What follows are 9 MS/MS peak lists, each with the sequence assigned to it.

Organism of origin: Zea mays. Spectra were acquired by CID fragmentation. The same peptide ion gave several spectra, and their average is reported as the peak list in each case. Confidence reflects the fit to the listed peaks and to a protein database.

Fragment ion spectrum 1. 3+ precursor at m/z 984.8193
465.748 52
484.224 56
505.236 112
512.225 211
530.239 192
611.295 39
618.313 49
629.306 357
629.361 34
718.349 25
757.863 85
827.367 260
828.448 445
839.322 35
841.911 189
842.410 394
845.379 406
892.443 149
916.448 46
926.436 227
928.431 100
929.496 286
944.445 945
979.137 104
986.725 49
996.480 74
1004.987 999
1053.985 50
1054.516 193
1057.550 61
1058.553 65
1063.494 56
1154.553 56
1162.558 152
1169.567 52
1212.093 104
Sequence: DDISVVSEVPQTPAGDGDLQTPLLSDQR (0.90)
Molecular formula: C124H202N34O49
Bond coverage: 11 of 27
Peak identities: {"y19(2+)": 1004.987, "b9": 944.445, "y7": 828.448, "b8": 845.379, "b6": 629.306, "y8": 929.496, "b8-H2O": 827.367, "b9-H2O": 926.436, "b5-H2O": 512.225, "y20(2+)": 1054.516, "b5": 530.239, "y16(2+)": 841.911, "y22(2+)": 1162.558, "y4": 505.236, "parent-NH3(3+)": 979.137, "y23(2+)": 1212.093, "y14(2+)": 757.863, "y19-NH3(2+)": 996.480, "y9 isotope": 1058.553, "y9": 1057.550, "y5": 618.313, "a9": 916.448, "b6-H2O": 611.295}

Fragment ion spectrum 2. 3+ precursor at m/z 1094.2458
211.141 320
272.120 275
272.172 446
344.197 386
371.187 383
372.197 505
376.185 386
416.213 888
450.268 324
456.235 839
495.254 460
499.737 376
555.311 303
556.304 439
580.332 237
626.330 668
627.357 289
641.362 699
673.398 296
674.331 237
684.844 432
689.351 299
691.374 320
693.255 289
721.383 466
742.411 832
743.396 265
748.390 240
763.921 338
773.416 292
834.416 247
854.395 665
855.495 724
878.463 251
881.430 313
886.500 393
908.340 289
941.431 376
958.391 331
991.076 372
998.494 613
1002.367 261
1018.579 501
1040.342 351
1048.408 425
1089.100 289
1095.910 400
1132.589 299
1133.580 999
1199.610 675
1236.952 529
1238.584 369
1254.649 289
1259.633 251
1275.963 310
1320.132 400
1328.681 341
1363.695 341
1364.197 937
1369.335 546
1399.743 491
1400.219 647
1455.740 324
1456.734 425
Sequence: DVGVLAAFLMSGLLHEFLYWYLTLQQPR (0.90)
Molecular formula: C157H234N36O39S
Bond coverage: 13 of 27
Peak identities: {"y22(2+) isotope": 1364.197, "y6": 742.411, "y7": 855.495, "y5": 641.362, "b7": 626.330, "y8": 1018.579, "y2": 272.172, "b9": 886.500, "b4": 371.187, "y22(2+)": 1363.695, "y24(2+)": 1455.740, "b6": 555.311, "y18(2+)": 1132.589, "b8": 773.416, "y17(2+)": 1089.100, "y20(2+)": 1254.649, "b3": 272.120}

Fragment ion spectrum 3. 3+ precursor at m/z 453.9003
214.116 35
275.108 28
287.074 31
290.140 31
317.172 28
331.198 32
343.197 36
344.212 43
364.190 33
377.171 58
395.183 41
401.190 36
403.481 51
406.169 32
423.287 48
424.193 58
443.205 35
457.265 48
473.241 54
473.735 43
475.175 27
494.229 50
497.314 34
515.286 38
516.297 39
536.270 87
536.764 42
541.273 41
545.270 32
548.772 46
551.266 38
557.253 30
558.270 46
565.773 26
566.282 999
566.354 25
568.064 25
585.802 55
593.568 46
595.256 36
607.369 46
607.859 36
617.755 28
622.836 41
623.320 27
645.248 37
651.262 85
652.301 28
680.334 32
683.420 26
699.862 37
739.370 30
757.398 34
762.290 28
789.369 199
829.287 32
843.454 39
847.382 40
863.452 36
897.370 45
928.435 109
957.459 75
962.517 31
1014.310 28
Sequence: DISVRPLSDSDR (0.99)
Molecular formula: C55H94N18O22
Bond coverage: 6 of 11
Peak identities: {"y10(2+)": 566.282, "y7": 789.369, "y8-NH3": 928.435, "y3": 377.171, "y8(2+)": 473.241, "y8(2+) isotope": 473.735, "y7(2+)": 395.183, "y11(2+)": 622.836, "parent(2+)": 680.334, "y2": 290.140, "y4-NH3": 475.175}

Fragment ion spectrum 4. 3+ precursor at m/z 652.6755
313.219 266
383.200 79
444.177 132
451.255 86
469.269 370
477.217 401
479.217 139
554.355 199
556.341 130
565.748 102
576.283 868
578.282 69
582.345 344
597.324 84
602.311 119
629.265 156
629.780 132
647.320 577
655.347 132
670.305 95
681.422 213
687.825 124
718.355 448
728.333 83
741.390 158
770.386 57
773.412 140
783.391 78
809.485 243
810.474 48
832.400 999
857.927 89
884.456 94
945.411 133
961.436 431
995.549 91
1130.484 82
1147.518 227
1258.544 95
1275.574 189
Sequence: AGLVGALVQWENAAVC[Carbamidomethyl]AAR (0.99)
Molecular formula: C85H138N26O25S
Bond coverage: 11 of 18
Peak identities: {"y8": 832.400, "y5": 576.283, "y6": 647.320, "y7": 718.355, "y9": 961.436, "y4": 477.217, "b6": 469.269, "b7": 582.345, "b9": 809.485, "y10": 1147.518, "b8": 681.422, "a7": 554.355, "y11": 1275.574, "y11-NH3(2+)": 629.780, "QWE internal": 444.177, "y12(2+)": 687.825, "y10-NH3(2+)": 565.748, "y11-NH3": 1258.544, "b10": 995.549, "y16(2+)": 857.927, "b6-H2O": 451.255, "y10-NH3": 1130.484}

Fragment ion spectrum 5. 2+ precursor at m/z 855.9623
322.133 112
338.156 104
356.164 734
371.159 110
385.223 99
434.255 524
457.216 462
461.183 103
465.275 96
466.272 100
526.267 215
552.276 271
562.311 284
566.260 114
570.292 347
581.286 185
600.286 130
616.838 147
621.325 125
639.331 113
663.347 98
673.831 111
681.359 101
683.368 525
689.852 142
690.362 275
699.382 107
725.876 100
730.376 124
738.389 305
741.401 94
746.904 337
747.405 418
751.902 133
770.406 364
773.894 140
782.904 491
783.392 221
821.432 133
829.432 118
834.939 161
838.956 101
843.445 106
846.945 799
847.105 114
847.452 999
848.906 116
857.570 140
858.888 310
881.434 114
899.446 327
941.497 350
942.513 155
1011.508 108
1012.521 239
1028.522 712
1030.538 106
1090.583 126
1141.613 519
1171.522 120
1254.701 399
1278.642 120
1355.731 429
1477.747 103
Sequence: AFHTILSEIHQTVSK (0.99)
Molecular formula: C77H123N21O23
Bond coverage: 13 of 14
Peak identities: {"parent-NH3(2+)": 847.452, "parent-H2O(2+)": 846.945, "b3": 356.164, "y9": 1028.522, "b6": 683.368, "y4": 434.255, "y10": 1141.613, "b14(2+)": 782.904, "b4": 457.216, "y12": 1355.731, "y13(2+) isotope": 747.405, "y11": 1254.701, "b7": 770.406, "y8": 941.497, "b5": 570.292, "y13(2+)": 746.904, "b8": 899.446, "y13-NH3(2+)": 738.389, "y5": 562.311, "b5-H2O": 552.276, "b9": 1012.521, "y8 isotope": 942.513, "b12(2+)": 689.852, "b14-H2O(2+)": 773.894, "b13-H2O(2+)": 730.376, "b8-H2O": 881.434, "b11(2+)": 639.331, "y9-NH3": 1011.508, "y6": 699.382, "b3-H2O": 338.156, "b13": 1477.747, "y6-H2O": 681.359, "HTIL internal": 465.275}

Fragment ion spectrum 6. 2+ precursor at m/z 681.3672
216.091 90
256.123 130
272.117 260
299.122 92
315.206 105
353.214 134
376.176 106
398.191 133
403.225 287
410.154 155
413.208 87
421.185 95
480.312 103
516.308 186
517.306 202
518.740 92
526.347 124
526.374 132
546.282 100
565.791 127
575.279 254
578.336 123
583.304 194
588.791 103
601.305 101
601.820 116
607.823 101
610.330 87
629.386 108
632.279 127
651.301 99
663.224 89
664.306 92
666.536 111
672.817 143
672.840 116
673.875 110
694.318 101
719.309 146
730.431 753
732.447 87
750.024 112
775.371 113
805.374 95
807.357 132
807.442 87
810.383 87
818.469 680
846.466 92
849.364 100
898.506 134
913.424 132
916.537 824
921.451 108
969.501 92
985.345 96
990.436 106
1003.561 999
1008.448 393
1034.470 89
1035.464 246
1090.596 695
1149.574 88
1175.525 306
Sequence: AAESSVSTLLEVR (0.99)
Molecular formula: C57H100N16O22
Bond coverage: 8 of 12
Peak identities: {"y9": 1003.561, "y8": 916.537, "y6": 730.431, "y10": 1090.596, "y3": 403.225, "b3": 272.117, "y4": 516.308, "y8-H2O": 898.506, "b7": 632.279, "y11-NH3(2+)": 601.820, "parent-NH3(2+)": 672.840, "y5": 629.386, "y11-H2O(2+)": 601.305, "y11(2+)": 610.330}

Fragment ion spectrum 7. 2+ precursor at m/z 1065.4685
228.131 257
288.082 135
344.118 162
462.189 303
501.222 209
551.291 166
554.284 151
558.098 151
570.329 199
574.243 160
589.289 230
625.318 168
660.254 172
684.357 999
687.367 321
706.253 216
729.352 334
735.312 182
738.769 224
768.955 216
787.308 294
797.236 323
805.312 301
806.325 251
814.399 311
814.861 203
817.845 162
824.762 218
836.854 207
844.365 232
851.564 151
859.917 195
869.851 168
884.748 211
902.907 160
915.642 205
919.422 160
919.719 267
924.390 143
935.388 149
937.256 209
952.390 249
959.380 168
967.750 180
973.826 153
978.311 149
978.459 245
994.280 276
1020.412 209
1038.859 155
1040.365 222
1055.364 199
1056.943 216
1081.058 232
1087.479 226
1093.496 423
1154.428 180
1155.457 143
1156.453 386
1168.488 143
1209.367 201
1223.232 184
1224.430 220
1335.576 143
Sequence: ADFAGEDVFSDYEPSPEVR (0.90)
Molecular formula: C94H132N22O35
Bond coverage: 6 of 18
Peak identities: {"y6": 684.357, "b5": 462.189, "b8": 805.312, "b8-H2O": 787.308, "b8 isotope": 806.325, "b9": 952.390, "b7": 706.253, "parent-NH3(2+)": 1056.943, "b11": 1154.428, "a9": 924.390}

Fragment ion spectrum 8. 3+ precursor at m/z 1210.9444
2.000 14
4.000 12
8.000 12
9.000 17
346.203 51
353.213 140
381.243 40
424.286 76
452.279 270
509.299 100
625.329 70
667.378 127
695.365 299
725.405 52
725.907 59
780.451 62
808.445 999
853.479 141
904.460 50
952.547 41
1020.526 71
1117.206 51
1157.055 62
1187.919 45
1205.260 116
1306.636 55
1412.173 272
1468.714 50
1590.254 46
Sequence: APIAVGDALPDGQLGWFDENDQLQQVSVHALAAGK (0.90)
Molecular formula: C161H248N44O52
Bond coverage: 14 of 34
Peak identities: {"b9": 808.445, "b8": 695.365, "y26(2+)": 1412.173, "b5": 452.279, "y9": 853.479, "b4": 353.213, "y7": 667.378, "parent-NH3(3+)": 1205.260, "b6": 509.299, "a5": 424.286, "b11": 1020.526, "a9": 780.451, "y21(2+)": 1157.055, "y14(2+) isotope": 725.907, "y14(2+)": 725.405, "y32(3+)": 1117.206, "y4": 346.203, "y27(2+)": 1468.714, "y17(2+)": 904.460, "y30(2+)": 1590.254, "y10": 952.547, "PIAV internal": 381.243}

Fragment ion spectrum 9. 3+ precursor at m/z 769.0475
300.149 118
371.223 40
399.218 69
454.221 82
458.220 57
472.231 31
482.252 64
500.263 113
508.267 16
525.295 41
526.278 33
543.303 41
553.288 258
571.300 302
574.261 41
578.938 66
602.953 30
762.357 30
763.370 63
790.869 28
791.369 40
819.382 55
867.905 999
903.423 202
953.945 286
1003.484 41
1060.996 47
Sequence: ALDVTAPGGGPLAGGERPDGGNGGGR (0.90)
Molecular formula: C94H153N33O35
Bond coverage: 9 of 25
Peak identities: {"y20(2+)": 867.905, "b6": 571.300, "y22(2+)": 953.945, "b6-H2O": 553.288, "y21(2+)": 903.423, "b3": 300.149, "b5": 500.263, "b4": 399.218, "b5-H2O": 482.252, "y19(2+)": 819.382, "y24(2+)": 1060.996, "y7": 574.261, "a6": 543.303, "y23(2+)": 1003.484, "a4": 371.223, "y18(2+) isotope": 791.369, "y17(2+)": 762.357, "y18(2+)": 790.869}